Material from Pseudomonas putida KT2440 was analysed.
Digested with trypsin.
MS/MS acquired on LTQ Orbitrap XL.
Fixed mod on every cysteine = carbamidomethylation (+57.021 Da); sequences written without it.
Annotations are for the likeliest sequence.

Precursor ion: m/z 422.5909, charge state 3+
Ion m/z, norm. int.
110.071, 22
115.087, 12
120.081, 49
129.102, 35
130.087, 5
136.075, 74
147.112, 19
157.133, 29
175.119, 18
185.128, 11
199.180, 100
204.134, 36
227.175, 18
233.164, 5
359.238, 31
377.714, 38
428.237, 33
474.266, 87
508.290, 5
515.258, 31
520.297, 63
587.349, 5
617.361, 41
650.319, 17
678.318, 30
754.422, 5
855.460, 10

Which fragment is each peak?
- y1 +K, 147.112
- y2 +G, 204.134
- y7, 617.361
- y8 +H, 754.422
- y8++, 377.714
- y9 +T, 855.460
- y9++, 428.237
- y11++ +AI, 520.297
- b2 +LL, 227.175
- y1-H2O, 129.102
- y1-NH3, 130.087
- a2, 199.180
- internal LA-CO, 157.133
- internal LA, 185.128
- H immonium, 110.071

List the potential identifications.
LLAITHGVSAVGK
Reliability: 99%